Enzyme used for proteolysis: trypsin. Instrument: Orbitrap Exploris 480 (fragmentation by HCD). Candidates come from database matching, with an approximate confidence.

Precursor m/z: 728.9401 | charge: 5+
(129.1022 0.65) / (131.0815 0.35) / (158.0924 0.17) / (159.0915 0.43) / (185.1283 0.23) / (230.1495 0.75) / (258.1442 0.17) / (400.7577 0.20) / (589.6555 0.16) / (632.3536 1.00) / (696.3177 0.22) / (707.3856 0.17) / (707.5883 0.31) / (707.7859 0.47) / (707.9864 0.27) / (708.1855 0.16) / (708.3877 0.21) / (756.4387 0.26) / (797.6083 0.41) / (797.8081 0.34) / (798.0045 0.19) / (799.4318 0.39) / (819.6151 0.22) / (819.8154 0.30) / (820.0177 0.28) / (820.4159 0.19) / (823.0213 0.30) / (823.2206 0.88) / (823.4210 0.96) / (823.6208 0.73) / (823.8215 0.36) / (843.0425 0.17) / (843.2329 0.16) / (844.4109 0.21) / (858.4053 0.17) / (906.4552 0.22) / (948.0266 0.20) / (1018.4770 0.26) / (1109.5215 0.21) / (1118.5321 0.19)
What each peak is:
mz,ion
696.3177,y6
906.4552,y8 +PI
1018.4770,y17++
1118.5321,y19++ +SL
129.1022,y1-H2O
1109.5215,y19-H2O++
159.0915,immonium W
Ranked matches: {"KVPTSN(deam)TEGGWSC(cam)SLAEYIRHNDMPIYEAADK": "45%"}
Measured neutral mass: 3639.664 Da